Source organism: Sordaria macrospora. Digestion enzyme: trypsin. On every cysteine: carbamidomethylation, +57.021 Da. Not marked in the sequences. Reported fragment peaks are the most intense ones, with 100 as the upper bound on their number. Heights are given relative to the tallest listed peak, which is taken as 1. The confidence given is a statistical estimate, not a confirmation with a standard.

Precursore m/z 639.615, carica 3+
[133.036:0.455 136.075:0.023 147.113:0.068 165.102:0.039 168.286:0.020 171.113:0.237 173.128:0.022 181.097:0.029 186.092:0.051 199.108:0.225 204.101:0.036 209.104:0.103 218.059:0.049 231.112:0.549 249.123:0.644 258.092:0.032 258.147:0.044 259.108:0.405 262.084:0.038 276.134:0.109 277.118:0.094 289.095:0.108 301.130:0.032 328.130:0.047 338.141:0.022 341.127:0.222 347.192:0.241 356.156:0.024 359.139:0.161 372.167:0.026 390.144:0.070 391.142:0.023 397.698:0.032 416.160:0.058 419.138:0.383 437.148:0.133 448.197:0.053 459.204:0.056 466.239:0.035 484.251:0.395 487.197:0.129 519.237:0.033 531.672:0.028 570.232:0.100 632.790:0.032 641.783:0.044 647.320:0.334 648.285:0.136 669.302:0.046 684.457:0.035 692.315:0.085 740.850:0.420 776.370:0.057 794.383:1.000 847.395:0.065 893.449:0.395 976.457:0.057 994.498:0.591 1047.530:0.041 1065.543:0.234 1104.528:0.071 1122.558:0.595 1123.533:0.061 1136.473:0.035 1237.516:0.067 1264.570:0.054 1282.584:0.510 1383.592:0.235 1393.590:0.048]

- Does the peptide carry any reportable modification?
  Modifications to report: none.

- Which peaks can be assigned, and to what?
  147.113  y(1)+ +K
347.192  y(3)+ +AE
484.251  y(4)+ +H
647.320  y(5)+ +Y
794.383  y(6)+ +F
397.698  y(6)++
893.449  y(7)+ +V
994.498  y(8)+ +T
1065.543  y(9)+ +A
1122.558  y(10)+ +G
1282.584  y(11)+ +C
692.315  y(12)++ +T
740.850  y(13)++ +P
277.118  b(2)+ +EF
437.148  b(3)+ +C
258.147  y(2)-H2O+
466.239  y(4)-H2O+
776.370  y(6)-H2O+
1047.530  y(9)-H2O+
1264.570  y(11)-H2O+
632.790  y(11)-H2O++
259.108  b(2)-H2O+
419.138  b(3)-H2O+
249.123  a(2)+
171.113  internal PT-CO
181.097  internal PT-H2O
199.108  internal PT
209.104  internal HA
218.059  internal CG
258.092  internal CP
262.084  internal TC
289.095  internal CGA
301.130  internal YH
341.127  internal CPT-H2O
359.139  internal CPT
372.167  internal YHA
390.144  internal TCGA
416.160  internal PTCG
448.197  internal FYH
487.197  internal PTCGA
519.237  internal FYHA
136.075  imm(Y)

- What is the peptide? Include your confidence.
  EFCPTCGATVFYHAEK
Probability correct: 99%

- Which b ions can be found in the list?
  b2 and b3.

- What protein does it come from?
  CENP-V/GFA domain-containing protein (SMACR_06832, A0A8S8ZPA1), residues 335 to 350.